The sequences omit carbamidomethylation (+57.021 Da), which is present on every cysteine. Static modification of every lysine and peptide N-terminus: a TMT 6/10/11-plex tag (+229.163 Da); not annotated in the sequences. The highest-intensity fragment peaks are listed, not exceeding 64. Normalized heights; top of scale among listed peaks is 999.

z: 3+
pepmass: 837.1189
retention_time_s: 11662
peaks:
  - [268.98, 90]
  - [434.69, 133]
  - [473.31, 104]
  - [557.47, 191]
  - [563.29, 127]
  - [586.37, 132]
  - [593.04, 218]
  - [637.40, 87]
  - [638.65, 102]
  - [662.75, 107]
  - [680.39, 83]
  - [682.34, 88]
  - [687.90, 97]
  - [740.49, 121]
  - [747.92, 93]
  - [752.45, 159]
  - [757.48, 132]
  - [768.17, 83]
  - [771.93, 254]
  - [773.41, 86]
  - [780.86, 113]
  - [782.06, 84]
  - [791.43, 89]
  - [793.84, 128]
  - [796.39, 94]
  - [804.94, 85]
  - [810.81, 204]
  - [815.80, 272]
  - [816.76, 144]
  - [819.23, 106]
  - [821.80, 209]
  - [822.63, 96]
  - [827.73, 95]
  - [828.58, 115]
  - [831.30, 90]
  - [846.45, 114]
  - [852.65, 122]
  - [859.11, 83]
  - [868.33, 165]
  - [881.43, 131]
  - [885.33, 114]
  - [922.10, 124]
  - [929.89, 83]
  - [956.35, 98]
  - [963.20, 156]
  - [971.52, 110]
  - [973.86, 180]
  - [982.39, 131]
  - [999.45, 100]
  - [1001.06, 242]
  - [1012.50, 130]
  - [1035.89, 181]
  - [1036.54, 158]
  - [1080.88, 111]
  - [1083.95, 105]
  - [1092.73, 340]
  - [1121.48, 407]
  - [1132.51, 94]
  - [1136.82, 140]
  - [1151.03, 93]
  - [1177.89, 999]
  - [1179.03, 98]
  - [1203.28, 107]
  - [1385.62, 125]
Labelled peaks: y2+ +LH (268.98), y5+ +KLG (796.39), y7+ +TD (1012.50), y8++ +I (563.29), y13++ (821.80), b2+ +QD (473.31), b3+ +L (586.37), b6+ +PNA (868.33), b7+ +M (999.45), b9++ +NA (593.04), b15++ (1035.89), b16++ +L (1092.73), b17++ +G (1121.48), b18++ +L (1177.89), b7-NH3+ (982.39), b12-H2O++ (740.49), precursor-H2O+++ (831.30)
Hits: {"QDLPNAMNAAEITDKLGLH": "99%"}
Mass error: -2.5 ppm; Backbone bonds with an ion: 12 of 18; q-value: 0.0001; Neutral mass: 2508.335 Da; Order not fixed by the main ion series: Q1-D2, P4-A6, N8-A9, A10-E11, T13-D14

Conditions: The analysed material came from Rattus norvegicus. Recorded for this sample: strain: Han Wistar (RjHan:WI); time: 12 weeks on diet; diet: CDAA and CSAA animals mixed in one TMT plex. Digestion of the proteins employed trypsin. These are CID spectra acquired on Orbitrap Fusion Lumos. Low-resolution MS/MS; allow 0.5 m/z on fragment masses.